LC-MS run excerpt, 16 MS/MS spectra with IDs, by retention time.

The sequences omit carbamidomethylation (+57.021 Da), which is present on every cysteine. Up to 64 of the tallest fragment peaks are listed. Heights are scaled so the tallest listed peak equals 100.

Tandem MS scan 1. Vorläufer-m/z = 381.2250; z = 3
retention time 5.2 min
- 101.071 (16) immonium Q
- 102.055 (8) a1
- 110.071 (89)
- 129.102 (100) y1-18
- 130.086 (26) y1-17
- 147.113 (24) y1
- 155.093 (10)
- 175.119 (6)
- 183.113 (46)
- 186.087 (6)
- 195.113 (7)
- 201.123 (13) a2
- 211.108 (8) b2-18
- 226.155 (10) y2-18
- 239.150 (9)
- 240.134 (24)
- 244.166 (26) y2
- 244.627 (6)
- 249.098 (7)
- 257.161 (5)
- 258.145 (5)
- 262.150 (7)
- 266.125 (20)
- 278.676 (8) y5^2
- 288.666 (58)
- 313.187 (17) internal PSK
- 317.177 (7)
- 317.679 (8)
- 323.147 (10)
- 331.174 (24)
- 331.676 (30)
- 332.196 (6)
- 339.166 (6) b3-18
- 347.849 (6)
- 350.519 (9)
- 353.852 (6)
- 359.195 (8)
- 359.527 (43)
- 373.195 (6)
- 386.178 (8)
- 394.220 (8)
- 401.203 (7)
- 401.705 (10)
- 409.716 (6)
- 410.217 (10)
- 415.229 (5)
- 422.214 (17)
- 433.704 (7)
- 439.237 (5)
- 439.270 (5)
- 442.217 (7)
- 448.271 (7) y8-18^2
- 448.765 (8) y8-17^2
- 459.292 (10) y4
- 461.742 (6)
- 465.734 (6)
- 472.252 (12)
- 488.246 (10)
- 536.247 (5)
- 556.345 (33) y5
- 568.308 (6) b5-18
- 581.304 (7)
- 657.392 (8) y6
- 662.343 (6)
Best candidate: EVQKTPSKPK, high, 99%
Error: +2.5 ppm; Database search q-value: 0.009

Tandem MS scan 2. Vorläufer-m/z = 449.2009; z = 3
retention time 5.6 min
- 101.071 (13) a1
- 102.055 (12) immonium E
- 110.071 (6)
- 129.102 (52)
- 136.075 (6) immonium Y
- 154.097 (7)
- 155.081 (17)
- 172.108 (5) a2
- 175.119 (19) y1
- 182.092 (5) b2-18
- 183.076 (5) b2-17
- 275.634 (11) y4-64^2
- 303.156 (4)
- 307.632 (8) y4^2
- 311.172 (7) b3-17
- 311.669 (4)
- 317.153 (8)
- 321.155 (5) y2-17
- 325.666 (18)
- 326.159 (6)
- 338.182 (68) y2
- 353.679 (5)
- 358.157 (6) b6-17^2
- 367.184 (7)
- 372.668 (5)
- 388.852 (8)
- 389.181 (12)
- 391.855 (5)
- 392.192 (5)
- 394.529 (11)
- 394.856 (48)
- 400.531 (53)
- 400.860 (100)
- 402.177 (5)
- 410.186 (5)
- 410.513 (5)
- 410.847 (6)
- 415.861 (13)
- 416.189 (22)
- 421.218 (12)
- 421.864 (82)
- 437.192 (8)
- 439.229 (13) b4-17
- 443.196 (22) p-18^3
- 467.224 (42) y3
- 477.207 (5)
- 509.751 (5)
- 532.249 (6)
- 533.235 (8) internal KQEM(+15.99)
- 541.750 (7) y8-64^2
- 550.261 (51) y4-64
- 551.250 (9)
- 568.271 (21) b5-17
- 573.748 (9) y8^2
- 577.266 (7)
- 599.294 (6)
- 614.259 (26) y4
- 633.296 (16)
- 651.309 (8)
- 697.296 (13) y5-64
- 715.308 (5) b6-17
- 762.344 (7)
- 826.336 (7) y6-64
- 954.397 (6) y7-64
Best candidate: QAKQEM(+15.99)M(+15.99)EYR, high, 99%
Error: +0.5 ppm; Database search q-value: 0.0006

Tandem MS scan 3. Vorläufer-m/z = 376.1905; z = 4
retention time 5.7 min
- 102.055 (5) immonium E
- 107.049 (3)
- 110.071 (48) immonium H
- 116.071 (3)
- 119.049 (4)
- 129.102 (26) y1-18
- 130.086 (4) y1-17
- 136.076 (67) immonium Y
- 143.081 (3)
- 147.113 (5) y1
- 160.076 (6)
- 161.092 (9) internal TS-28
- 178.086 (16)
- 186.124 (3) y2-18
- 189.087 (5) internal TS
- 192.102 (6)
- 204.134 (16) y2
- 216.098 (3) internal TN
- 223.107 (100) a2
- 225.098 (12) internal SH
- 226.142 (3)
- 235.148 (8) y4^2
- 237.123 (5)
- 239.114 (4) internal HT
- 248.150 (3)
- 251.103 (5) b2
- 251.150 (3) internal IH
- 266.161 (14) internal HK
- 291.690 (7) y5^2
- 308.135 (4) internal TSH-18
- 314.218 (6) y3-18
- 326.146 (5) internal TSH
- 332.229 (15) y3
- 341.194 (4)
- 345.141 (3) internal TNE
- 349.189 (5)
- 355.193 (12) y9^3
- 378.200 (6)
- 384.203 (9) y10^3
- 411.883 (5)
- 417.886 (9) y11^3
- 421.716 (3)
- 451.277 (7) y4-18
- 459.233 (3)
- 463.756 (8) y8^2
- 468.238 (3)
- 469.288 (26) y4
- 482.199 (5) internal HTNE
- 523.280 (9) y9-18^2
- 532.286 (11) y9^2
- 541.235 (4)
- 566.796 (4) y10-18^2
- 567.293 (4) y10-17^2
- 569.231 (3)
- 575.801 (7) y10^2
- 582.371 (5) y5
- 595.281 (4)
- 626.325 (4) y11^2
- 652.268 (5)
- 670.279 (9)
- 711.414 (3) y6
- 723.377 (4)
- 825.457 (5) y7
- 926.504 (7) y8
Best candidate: SYTSHTNEIHKGK, high, 99%
Error: +0.5 ppm; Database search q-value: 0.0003

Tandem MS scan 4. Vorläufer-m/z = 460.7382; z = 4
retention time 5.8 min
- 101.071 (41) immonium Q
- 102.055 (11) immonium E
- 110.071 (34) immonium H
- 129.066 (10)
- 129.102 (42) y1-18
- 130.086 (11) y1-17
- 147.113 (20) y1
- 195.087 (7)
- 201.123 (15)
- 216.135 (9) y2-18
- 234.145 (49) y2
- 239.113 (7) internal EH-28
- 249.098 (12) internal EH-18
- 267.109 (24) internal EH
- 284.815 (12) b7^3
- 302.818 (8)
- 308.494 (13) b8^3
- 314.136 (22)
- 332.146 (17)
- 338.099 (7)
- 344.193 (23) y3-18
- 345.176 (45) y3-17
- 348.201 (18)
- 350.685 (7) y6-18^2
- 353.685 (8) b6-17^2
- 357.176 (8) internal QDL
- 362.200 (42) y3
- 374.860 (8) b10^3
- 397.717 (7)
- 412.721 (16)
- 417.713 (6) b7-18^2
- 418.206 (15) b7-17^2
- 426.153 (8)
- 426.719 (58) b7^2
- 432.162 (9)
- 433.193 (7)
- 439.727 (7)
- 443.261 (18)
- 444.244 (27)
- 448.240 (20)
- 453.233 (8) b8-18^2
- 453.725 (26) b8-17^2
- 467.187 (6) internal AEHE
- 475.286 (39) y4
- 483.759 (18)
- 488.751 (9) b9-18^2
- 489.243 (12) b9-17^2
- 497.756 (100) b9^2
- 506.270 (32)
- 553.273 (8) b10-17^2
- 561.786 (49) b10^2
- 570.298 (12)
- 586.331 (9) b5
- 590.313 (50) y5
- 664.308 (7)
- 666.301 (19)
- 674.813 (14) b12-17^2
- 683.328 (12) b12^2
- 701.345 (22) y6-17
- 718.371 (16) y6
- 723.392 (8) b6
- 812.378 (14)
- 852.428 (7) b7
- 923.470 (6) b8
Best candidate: KRTAEHEAAQQDLQSK, high, 99%
Error: +0.1 ppm; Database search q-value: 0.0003

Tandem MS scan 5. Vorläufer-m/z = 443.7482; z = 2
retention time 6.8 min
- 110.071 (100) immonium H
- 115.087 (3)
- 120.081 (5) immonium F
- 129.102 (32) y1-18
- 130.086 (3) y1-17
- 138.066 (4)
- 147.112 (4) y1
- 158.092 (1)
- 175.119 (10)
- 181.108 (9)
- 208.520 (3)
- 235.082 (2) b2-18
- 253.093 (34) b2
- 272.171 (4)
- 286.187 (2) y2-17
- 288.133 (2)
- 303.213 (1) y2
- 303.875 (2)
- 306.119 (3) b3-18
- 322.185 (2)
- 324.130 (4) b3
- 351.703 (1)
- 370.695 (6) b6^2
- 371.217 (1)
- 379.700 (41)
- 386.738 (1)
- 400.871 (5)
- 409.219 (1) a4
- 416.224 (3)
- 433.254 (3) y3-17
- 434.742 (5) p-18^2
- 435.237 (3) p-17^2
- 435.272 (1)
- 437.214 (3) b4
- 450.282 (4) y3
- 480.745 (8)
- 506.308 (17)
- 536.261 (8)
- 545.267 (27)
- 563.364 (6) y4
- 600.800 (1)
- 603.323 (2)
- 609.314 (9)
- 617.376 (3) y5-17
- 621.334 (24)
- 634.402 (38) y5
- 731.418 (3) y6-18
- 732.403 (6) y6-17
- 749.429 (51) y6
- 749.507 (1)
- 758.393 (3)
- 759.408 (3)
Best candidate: HDAIFRK, high, 99%
Error: -0.3 ppm; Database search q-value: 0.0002

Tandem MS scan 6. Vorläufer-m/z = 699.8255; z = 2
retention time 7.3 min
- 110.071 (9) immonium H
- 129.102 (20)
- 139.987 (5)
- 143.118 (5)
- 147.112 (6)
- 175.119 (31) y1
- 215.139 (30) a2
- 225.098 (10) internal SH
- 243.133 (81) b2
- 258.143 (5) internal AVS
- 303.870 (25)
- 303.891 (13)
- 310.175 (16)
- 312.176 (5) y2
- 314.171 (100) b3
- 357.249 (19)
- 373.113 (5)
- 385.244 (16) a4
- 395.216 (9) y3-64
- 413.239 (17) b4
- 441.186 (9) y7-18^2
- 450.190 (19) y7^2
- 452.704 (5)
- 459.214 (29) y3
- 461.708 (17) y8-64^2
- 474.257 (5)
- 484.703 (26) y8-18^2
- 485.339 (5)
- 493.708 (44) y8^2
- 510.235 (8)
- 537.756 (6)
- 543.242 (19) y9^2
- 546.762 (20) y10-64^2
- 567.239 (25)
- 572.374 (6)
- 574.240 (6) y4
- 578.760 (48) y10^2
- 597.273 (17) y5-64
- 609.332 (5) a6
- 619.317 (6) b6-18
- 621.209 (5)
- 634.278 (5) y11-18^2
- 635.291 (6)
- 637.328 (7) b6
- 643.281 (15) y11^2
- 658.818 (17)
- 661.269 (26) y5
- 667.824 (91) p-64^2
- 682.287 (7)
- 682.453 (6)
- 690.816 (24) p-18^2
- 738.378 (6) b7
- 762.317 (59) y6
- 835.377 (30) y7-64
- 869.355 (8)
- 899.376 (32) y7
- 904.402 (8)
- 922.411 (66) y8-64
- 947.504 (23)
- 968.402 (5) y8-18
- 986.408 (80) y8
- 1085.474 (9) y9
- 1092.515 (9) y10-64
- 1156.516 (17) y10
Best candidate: LEAVSHTSDM(+15.99)HR, high, 99%
Error: +0.5 ppm; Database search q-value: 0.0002

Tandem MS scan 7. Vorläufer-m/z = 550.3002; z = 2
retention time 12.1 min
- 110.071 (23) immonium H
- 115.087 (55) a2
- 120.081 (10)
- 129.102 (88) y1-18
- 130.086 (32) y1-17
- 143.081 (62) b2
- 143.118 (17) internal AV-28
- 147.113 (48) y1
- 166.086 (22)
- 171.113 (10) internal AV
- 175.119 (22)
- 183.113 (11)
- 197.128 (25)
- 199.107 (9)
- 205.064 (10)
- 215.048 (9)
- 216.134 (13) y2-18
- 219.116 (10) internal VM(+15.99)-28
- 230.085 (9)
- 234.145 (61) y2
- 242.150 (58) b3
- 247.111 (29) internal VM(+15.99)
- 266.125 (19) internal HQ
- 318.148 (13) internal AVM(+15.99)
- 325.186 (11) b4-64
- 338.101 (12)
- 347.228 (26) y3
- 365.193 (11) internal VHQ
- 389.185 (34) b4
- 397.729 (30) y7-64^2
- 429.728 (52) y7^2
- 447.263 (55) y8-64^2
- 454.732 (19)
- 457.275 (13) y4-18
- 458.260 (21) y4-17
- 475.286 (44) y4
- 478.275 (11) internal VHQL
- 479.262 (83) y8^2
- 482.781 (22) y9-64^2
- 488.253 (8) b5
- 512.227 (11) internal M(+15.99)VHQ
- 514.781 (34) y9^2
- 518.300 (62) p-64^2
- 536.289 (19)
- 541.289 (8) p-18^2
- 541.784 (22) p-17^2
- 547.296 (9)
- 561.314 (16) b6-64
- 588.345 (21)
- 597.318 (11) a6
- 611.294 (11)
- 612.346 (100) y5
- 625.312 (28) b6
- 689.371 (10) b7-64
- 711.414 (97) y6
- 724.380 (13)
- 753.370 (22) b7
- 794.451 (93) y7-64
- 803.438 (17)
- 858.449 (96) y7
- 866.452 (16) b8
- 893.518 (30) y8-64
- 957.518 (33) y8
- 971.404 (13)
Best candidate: AAVM(+15.99)VHQLSK, high, 99%
Error: +0.3 ppm; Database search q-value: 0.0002

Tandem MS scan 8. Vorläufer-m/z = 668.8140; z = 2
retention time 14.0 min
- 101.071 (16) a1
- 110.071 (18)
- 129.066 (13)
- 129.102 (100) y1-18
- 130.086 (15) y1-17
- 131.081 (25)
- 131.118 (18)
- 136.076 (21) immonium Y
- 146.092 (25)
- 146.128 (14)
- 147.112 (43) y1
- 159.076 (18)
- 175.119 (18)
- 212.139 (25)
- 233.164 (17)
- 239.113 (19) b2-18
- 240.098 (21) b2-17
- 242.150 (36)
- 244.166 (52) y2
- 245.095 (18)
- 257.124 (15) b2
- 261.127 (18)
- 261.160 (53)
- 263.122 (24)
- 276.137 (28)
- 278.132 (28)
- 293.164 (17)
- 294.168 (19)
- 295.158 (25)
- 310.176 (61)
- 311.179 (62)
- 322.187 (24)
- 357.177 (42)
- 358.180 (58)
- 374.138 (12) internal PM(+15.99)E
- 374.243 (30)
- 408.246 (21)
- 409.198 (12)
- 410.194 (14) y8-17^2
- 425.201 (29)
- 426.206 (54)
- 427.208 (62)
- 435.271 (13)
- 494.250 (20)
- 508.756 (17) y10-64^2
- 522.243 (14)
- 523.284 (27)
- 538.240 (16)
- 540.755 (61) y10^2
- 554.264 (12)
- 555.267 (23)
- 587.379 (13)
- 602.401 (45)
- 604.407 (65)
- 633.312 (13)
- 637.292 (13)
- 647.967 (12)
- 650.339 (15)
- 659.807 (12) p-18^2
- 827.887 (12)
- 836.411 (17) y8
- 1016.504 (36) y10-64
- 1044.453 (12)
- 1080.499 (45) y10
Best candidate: QQPM(+15.99)EGATYAPK, fairly high, 90%
Error: +0.4 ppm; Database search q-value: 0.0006

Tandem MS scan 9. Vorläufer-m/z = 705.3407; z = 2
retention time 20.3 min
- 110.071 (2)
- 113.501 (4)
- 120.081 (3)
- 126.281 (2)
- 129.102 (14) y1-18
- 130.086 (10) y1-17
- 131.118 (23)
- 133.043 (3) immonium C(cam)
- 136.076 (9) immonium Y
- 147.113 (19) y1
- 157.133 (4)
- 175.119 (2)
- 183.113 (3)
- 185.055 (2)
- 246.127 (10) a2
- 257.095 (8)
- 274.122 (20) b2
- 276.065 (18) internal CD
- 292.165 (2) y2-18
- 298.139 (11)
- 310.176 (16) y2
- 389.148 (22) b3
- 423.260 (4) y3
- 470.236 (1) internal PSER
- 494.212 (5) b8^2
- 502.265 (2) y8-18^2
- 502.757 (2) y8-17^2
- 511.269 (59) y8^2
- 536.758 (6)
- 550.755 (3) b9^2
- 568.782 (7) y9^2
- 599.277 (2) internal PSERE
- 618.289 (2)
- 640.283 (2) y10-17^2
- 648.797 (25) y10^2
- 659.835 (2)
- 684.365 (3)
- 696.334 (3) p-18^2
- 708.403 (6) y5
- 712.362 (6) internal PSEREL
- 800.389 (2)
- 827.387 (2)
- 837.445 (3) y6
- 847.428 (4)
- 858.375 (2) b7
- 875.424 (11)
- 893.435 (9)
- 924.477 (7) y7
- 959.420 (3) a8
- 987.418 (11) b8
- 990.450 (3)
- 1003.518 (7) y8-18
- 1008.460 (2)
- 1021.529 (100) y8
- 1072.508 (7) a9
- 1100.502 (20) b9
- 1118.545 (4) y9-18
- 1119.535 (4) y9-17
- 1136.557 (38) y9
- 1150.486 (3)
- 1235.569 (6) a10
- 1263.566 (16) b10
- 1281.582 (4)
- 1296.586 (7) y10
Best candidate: LCDPSERELYK, high, 99%
Error: +0.8 ppm; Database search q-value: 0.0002

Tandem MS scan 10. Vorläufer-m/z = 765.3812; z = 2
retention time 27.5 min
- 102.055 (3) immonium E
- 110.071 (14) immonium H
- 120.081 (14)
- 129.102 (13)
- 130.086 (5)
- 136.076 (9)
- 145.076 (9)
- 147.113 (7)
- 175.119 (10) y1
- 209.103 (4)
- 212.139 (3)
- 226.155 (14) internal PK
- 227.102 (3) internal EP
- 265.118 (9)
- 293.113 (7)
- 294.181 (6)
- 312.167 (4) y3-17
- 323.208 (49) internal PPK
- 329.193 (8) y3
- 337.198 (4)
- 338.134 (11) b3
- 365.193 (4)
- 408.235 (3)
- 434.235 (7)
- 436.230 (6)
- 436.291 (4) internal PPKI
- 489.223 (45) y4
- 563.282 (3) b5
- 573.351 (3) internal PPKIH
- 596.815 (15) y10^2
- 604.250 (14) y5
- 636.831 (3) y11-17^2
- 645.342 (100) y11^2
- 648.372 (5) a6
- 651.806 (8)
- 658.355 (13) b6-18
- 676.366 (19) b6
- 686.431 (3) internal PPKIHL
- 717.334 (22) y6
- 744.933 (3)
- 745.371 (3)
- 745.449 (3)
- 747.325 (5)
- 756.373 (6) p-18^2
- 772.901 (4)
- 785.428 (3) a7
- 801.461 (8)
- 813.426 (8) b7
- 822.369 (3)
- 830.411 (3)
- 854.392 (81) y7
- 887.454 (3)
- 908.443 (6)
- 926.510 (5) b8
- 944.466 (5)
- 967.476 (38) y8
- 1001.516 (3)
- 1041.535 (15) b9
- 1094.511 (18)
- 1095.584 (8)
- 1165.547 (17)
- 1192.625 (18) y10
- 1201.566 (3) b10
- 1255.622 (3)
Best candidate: (-17.03)-QEPPKIHLDCPGR, high, 99%
Error: +1.4 ppm; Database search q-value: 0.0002

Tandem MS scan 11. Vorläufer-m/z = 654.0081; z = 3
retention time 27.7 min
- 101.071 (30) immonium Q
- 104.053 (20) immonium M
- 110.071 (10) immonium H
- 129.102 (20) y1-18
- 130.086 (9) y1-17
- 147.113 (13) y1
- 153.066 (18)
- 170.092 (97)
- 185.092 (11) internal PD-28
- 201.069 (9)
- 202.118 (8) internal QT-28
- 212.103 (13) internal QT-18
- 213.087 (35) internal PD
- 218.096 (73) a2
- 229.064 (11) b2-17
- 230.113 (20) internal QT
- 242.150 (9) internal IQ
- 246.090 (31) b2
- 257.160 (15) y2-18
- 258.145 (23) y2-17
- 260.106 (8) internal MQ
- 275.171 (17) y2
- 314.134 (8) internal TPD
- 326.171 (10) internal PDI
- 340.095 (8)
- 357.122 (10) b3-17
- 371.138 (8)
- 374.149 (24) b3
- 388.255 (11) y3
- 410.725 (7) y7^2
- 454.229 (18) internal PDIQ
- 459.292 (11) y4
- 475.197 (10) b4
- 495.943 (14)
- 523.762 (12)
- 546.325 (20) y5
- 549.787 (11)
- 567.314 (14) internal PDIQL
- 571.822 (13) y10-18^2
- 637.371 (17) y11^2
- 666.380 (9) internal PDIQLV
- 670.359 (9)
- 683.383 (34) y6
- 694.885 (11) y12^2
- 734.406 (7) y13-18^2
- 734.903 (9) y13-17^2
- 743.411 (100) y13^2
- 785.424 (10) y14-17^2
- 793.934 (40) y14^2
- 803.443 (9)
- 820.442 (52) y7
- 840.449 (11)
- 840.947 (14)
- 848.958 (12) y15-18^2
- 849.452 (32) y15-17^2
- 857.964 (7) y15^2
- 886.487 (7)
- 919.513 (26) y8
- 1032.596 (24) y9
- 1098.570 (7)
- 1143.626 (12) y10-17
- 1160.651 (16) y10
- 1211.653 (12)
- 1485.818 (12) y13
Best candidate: NMQTPDIQLVHHSAIQK, high, 99%
Error: +1.4 ppm; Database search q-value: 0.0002

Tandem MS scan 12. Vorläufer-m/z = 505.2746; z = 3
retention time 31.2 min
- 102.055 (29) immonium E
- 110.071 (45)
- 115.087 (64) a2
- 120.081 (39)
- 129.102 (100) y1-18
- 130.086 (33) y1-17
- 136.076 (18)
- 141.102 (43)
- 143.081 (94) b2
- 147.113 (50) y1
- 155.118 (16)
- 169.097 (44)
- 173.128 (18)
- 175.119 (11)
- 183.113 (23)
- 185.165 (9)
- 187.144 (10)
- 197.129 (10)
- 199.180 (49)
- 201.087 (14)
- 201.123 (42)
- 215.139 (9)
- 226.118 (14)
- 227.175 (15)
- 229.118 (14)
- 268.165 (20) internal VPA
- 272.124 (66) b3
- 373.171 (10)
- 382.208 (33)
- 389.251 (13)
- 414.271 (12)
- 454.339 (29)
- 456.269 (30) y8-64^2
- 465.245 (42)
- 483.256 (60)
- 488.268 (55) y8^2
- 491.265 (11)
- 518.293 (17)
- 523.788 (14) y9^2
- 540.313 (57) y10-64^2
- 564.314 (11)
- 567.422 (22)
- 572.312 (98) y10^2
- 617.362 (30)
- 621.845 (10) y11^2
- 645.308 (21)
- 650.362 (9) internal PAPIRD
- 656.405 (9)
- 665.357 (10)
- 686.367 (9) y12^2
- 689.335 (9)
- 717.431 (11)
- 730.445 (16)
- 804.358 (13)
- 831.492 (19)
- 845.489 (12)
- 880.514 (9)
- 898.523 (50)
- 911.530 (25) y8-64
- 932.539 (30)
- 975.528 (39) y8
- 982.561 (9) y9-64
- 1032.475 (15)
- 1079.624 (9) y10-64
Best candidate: AAEVPAPIRDLSM(+15.99)K, fairly high, 90%
Error: +3.3 ppm; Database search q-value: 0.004

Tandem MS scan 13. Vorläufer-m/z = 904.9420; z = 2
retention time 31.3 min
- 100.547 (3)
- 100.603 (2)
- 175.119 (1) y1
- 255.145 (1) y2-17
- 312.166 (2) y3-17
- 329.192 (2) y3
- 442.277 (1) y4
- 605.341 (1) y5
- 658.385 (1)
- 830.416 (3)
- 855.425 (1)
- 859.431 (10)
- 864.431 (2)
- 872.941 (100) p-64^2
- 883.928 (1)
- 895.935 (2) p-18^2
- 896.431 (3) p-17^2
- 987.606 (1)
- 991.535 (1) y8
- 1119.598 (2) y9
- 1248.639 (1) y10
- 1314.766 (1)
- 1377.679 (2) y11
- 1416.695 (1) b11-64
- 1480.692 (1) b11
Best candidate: M(+15.99)QREEQCILYLGPR, fairly high, 90%
Error: -0.8 ppm; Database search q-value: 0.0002

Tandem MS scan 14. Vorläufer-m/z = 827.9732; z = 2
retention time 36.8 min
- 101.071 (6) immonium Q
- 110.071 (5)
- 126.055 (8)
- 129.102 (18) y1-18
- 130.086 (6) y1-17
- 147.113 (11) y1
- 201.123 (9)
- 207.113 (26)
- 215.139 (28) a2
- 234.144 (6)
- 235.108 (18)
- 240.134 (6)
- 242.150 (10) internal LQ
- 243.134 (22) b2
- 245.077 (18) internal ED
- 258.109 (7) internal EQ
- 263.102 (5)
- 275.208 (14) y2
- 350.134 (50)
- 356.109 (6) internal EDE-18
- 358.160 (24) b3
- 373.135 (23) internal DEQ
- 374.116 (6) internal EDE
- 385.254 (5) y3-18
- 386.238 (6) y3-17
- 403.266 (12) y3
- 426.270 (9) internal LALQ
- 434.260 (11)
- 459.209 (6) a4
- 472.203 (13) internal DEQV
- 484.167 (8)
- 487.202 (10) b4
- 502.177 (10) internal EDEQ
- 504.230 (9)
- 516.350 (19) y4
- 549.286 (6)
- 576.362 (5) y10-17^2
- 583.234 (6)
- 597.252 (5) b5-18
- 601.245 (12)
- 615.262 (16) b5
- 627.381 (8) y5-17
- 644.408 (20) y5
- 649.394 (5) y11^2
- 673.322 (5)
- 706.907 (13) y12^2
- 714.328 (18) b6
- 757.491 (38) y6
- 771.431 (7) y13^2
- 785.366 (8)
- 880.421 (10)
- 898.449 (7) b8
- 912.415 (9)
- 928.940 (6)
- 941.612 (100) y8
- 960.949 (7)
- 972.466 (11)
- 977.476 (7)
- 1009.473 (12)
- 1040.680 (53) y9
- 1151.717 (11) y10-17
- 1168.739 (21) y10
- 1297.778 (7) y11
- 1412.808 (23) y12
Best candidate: IEDEQVLALQLQKK, high, 98%
Error: +1.0 ppm; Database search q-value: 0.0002

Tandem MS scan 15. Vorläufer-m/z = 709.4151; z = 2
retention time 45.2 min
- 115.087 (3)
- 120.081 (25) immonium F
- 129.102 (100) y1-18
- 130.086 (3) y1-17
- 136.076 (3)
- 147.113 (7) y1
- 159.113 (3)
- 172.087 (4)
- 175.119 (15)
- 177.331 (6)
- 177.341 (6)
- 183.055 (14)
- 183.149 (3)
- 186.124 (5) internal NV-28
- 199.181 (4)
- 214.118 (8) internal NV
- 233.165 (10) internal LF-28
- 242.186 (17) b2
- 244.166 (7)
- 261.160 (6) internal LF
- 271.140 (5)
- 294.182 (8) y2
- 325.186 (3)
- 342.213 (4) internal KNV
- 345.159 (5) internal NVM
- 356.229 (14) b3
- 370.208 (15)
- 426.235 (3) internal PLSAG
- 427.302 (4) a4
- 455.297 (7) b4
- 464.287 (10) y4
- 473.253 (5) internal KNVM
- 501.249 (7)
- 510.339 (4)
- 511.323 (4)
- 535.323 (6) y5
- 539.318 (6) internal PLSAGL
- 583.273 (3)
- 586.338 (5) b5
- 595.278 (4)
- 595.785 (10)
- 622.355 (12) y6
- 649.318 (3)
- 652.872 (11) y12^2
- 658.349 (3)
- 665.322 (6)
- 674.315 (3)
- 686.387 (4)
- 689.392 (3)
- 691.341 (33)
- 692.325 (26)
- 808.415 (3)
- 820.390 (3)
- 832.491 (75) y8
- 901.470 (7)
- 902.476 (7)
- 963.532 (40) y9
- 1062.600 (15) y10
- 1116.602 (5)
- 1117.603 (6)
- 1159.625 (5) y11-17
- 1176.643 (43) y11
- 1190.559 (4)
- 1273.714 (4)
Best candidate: IKNVMPLSAGLFK, high, 99%
Error: -0.5 ppm; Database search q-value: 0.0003

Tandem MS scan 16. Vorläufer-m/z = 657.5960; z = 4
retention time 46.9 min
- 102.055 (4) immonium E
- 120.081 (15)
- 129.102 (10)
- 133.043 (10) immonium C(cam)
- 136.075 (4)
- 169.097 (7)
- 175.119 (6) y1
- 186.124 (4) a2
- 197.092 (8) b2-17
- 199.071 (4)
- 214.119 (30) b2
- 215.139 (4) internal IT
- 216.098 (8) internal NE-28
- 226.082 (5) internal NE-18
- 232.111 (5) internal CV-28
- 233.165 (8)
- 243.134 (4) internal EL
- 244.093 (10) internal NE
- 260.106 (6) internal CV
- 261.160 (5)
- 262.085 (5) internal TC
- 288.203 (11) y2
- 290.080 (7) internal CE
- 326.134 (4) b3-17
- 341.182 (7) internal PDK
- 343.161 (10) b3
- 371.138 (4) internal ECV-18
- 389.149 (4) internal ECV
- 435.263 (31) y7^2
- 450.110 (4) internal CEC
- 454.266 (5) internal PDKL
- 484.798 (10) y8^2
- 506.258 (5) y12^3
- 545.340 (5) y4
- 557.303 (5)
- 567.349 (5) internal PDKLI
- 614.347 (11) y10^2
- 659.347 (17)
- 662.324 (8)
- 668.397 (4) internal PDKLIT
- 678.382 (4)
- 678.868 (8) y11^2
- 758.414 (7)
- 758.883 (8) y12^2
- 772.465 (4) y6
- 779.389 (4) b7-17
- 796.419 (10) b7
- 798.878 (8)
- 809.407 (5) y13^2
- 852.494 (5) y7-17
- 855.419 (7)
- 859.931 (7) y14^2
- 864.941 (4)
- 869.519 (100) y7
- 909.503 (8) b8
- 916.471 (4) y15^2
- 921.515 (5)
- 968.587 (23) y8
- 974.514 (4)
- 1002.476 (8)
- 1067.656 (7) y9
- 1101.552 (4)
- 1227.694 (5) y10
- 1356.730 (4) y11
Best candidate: VNEPDKLITTCECVVPNLKELR, high, 99%
Error: +3.4 ppm; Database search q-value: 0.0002

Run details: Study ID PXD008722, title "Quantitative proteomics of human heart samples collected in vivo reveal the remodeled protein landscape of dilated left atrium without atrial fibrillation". In terms of species, the sample is from Homo sapiens. The sample: material: right atrium biopsy; clinical group: mitral valve regurgitation; fraction: 7. The peptides come from proteins digested with trypsin. Fragmentation: HCD; instrument: Q Exactive.